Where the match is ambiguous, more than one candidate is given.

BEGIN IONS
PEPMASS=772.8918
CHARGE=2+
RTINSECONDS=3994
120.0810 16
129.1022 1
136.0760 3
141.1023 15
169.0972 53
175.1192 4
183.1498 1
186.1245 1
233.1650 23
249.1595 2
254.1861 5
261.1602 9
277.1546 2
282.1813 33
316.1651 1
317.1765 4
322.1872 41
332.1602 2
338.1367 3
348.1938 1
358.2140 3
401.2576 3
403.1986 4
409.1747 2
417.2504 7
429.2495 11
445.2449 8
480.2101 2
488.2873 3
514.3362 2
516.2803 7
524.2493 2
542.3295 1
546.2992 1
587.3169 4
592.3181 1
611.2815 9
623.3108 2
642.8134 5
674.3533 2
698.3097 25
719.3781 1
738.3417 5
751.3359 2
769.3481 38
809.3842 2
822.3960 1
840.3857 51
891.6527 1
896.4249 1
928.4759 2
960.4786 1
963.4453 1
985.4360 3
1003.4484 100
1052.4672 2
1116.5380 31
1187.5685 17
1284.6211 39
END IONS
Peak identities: {"y1+ +R": 175.12, "y2+ +F": 322.19, "y4+ +SD": 524.25, "y5+ +S": 611.28, "y6+ +S": 698.31, "y7+ +A": 769.35, "y8+ +A": 840.39, "y9+ +Y": 1003.45, "y10+ +I": 1116.54, "y11+ +A": 1187.57, "y12+ +P": 1284.62, "y12++": 642.81, "b2+ +FL": 261.16, "b3+ +P": 358.21, "b4+ +A": 429.25, "b5+ +I": 542.33, "y7-H2O+": 751.34, "y9-H2O+": 985.44, "a2+": 233.17, "a4+": 401.26, "a5+": 514.34, "internal PA-CO": 141.10, "internal PA": 169.10, "internal IY-CO": 249.16, "internal IY": 277.15, "internal LPA": 282.18, "internal AIY": 348.19, "internal PAIY": 445.24, "internal PAIYA": 516.28, "internal PAIYAA": 587.32, "immonium F": 120.08, "immonium Y": 136.08}
Likeliest peptide: FLPAIYAASSSDFR
Assignment confidence: 99%
Alternatives: none found
Elemental formula: C72H105N17O21; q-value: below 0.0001; Protein match: ECM29 protein (SMACR_01454, A0A8S8ZUE5); Taxon: Sordaria macrospora; Measured neutral mass: 1543.769 Da

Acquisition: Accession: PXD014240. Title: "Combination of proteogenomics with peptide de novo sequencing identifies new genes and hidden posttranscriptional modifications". The sample comes from Sordaria macrospora. Cleaved with trypsin.